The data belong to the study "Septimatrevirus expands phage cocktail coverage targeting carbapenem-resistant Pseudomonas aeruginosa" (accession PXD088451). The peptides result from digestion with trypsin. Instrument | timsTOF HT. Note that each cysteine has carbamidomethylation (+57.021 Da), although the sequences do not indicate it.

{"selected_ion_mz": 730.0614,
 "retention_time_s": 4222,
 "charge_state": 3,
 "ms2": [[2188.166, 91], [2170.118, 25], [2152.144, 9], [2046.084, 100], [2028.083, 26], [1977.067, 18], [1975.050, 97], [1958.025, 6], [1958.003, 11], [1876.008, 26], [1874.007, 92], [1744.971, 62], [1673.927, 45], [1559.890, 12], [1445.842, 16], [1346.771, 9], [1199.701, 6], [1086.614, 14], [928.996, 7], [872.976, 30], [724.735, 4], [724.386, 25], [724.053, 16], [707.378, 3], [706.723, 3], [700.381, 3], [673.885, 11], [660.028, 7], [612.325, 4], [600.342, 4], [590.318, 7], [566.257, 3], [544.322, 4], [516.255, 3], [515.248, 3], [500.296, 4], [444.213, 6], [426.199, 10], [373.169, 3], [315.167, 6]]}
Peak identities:
2046.084,y20
1975.050,y19
1874.007,y18
2188.166,precursor
1744.971,y17
1673.927,y16
872.976,y17^2
2028.083,y20-H2O
724.386,precursor-NH3^3
724.053,precursor-H2O^3
1445.842,y14
1086.614,y11
1559.890,y15
673.885,y13^2
426.199,b5-H2O
1346.771,y13
928.996,y18-NH3^2
590.318,y6
444.213,b5
1199.701,y12
1958.025,y19-NH3
315.167,b4
500.296,y10^2
515.248,b6
Candidate sequences: {"AAATEANNVFLSPAKLAEATAK": "99%"}
Modified residues: none
Chemical formula: C96H158N26O32
Mass error: +4.0 ppm
Intensity explained: 84%
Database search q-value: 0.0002
Protein match: Internal (Core) protein (A0A6M4B765)
Order not shown by the fragments: P13-L16, A17-K22